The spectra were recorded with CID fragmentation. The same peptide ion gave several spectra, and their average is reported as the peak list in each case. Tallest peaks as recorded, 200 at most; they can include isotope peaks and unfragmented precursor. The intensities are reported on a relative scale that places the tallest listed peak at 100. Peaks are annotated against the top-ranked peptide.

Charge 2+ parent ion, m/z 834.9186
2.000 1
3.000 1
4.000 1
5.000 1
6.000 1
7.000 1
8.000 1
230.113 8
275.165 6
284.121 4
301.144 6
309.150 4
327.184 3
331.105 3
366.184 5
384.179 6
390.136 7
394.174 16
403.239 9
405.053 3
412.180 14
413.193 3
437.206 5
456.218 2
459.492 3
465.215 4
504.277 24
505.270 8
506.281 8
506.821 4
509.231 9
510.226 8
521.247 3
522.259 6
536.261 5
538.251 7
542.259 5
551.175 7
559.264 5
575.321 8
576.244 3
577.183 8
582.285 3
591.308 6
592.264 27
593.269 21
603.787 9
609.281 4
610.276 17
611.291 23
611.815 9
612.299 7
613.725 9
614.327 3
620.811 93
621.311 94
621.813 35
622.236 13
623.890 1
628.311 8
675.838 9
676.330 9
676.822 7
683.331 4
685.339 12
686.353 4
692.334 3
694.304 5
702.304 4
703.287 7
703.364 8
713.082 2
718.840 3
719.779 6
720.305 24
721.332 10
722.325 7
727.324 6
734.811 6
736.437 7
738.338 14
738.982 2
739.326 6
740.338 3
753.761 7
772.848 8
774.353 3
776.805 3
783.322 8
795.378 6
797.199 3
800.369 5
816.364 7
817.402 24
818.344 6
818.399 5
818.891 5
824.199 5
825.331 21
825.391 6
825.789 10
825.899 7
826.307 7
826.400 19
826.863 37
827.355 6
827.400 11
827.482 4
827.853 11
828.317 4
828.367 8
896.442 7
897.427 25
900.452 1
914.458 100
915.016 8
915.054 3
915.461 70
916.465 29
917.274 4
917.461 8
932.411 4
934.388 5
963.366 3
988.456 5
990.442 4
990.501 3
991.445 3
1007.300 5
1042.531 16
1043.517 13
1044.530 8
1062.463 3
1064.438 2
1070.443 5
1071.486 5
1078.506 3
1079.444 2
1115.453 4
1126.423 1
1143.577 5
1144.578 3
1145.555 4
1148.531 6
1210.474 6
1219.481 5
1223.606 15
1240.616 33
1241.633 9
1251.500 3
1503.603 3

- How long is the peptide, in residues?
  Its length is 15 residues.

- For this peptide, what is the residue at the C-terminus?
  Lysine, symbol K.

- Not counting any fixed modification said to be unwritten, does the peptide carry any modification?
  No reportable modification.

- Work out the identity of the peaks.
  y2: 275.165
y3: 403.239
y4: 504.277
y5: 575.321
y6: 703.364
y7: 817.402
y8: 914.458
y9: 1042.531
y10: 1143.577
y11: 1240.616
y11 2+: 620.811
b3: 301.144
y6-H2O: 685.339
y6-NH3: 686.353
y7-NH3: 800.369
y8-H2O: 896.442
y8-NH3: 897.427
y11-NH3: 1223.606
y11-H2O 2+: 611.815
y12-H2O 2+: 675.838
y12-NH3 2+: 676.330
b3-NH3: 284.121
b4-NH3: 412.180
b5-NH3: 509.231
b6-H2O: 609.281
b6-NH3: 610.276
b7-NH3: 738.338
b11-NH3: 1148.531
p-H2O 2+: 825.899
p-NH3 2+: 826.400
internal-TQ: 230.113
internal-PTQPN: 538.251
y11 2+ iso1: 621.311
y11 2+ iso2: 621.813
y12-NH3 2+ iso1: 676.822
y7 iso1: 818.399
y8 iso1: 915.461
y8 iso2: 916.465
y8 iso3: 917.461
y10 iso1: 1144.578
y11 iso1: 1241.633

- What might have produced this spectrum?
  QATQPTQPNQATQQK (99%)

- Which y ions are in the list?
  y2, y3, y4, y5, y6, y7, y8, y9, y10 and y11.